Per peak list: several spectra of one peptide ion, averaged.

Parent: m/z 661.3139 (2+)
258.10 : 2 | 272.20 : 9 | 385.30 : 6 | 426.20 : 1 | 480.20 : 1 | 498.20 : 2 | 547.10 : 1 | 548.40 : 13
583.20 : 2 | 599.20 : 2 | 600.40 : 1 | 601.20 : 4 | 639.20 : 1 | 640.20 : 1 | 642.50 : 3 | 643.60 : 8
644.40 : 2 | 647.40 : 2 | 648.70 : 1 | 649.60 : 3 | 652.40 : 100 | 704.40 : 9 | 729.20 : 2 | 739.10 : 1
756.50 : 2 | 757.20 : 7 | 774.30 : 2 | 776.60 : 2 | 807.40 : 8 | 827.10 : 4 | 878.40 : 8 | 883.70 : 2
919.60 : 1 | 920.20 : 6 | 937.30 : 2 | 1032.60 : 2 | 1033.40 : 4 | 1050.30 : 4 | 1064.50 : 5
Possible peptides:
1) QEGEACGVYIPR, high
Mods: none
Molecular formula: C56H88N16O19S
Calculated monoisotopic mass: 1320.6132 Da
Intensity explained: 80%
Cleavages seen: 8 of 11
From protein: Insulin-like growth factor-binding protein 2 (Igfbp2, P12843)
Residues: 77-88
Stretches of unproven order: Q1-E2, G3-E4, P11-R12
Assignments: y2 272.20; y3 385.30; b5-NH3 498.20; y4 548.40; b6-NH3 601.20; y5 647.40; parent-H2O^2 652.40; y6 704.40; b8-NH3 757.20; b8 774.30; y7 807.40; y8 878.40; b9-NH3 920.20; b10-NH3 1033.40; b10 1050.30; y10 1064.50

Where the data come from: The sample analysed here came from Rattus norvegicus. How were the ions fragmented? By CID. Low-resolution MS/MS; allow 0.5 m/z on fragment masses.